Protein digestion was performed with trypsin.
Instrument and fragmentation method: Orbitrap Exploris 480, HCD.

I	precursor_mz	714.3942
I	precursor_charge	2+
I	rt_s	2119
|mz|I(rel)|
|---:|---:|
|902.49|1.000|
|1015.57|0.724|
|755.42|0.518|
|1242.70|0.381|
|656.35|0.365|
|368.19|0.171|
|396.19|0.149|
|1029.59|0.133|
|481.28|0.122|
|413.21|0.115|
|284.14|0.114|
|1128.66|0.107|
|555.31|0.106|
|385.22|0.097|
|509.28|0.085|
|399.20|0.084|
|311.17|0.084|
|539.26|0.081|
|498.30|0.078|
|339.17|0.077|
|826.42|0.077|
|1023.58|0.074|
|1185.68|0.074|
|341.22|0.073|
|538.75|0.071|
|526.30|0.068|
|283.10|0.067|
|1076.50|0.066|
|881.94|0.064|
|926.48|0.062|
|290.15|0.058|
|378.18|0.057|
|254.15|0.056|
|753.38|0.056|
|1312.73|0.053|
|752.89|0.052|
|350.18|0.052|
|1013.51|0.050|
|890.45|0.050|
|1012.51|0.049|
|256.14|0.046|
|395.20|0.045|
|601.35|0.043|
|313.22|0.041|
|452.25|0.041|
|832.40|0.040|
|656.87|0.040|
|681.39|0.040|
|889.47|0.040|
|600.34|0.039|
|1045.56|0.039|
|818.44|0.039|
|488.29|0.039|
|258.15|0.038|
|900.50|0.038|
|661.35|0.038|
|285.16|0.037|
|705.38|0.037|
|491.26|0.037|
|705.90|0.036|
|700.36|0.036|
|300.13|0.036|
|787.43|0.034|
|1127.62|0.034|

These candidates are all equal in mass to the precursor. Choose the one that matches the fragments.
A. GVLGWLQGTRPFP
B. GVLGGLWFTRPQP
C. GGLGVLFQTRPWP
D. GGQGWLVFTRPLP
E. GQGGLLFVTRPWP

E fits best. Matched b and y fragment ions: 2 for A, 2 for B, 7 for C, 5 for D and 15 for E.

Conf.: secure, 99%
Peaks accounted for: y7 at 902.49 | y8 at 1015.57 | y6 at 755.42 | y11 at 1242.70 | y5 at 656.35 | b5-NH3 at 396.19 | b10 at 1029.59 | b5 at 413.21 | y2-H2O at 284.14 | y9 at 1128.66 | y4 at 555.31 | a5 at 385.22 | b6-NH3 at 509.28 | y3 at 399.20 | a6 at 498.30 | y10 at 1185.68 | GGLL internal at 341.22 | b6 at 526.30 | b4-NH3 at 283.10 | b12 at 1312.73 | b5-H2O at 395.20 | b12++ at 656.87 | b4 at 300.13